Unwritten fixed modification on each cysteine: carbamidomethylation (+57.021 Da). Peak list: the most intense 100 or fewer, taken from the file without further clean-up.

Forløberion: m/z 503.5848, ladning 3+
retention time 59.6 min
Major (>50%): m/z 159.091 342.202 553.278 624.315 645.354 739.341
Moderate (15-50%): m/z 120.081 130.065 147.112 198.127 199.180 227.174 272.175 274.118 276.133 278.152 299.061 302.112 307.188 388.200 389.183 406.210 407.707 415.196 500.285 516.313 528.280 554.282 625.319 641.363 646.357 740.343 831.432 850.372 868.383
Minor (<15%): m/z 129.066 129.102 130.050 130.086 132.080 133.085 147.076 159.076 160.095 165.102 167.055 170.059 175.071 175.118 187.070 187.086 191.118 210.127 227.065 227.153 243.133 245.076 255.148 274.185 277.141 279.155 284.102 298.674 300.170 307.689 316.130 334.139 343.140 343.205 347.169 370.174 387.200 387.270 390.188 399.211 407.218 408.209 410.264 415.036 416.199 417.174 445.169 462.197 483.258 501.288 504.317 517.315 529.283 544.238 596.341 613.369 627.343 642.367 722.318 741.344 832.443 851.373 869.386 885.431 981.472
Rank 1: LLDWLEDAFQMK
How sure: secure, 99%
Modifications: none; Elemental formula: C70H105N15O20S; Precursor error: -3.7 ppm; Intensity explained: 70%; Cleavages seen: 10 of 11; Species: Homo sapiens; Observed mass: 1507.733 Da; Residues the ladder does not order: none
Ion assignments: 120.081: Imm-F; 129.102: y1-H2O; 130.086: y1-NH3; 147.112: y1; 159.076: internal-DA-CO; 159.091: Imm-W; 160.095: Imm-W isotope; 187.070: internal-DA; 199.180: a2; 227.065: internal-ED-H2O; 227.174: b2; 243.133: internal-LE; 245.076: internal-ED; 272.175: internal-WL-CO; 274.118: internal-DW-CO; 276.133: internal-FQ; 277.141: y4 2+; 278.152: y2; 279.155: y2 isotope; 300.170: internal-WL; 302.112: internal-DW; 334.139: internal-DAF; 342.202: b3; 343.205: b3 isotope; 347.169: internal-AFQ; 370.174: y6 2+; 388.200: y3-H2O; 389.183: y3-NH3; 390.188: y3-NH3 isotope; 406.210: y3; 407.218: y3 isotope; 415.196: internal-LDW; 416.199: internal-LDW isotope; 462.197: internal-DAFQ; 500.285: a4; 501.288: a4 isotope; 528.280: b4; 529.283: b4 isotope; 544.238: internal-DWLE; 553.278: y4; 554.282: y4 isotope; 613.369: a5; 624.315: y5; 625.319: y5 isotope; 641.363: b5; 642.367: b5 isotope; 722.318: y6-NH3; 739.341: y6; 740.343: y6 isotope; 741.344: y6 2nd isotope; 850.372: y7-H2O; 851.373: y7-H2O isotope; 868.383: y7; 869.386: y7 isotope; 885.431: b7; 981.472: y8
Likely also present: SSWEELVR, 2+, precursor 503.25. Ions: 175.071: b2; 175.118: y1; 274.185: y2; 387.270: y3; 516.313: y4; 645.354: y5; 831.432: y6

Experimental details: The sample was sourced from Homo sapiens. Digestion enzyme: trypsin. The peptide ions were fragmented by HCD.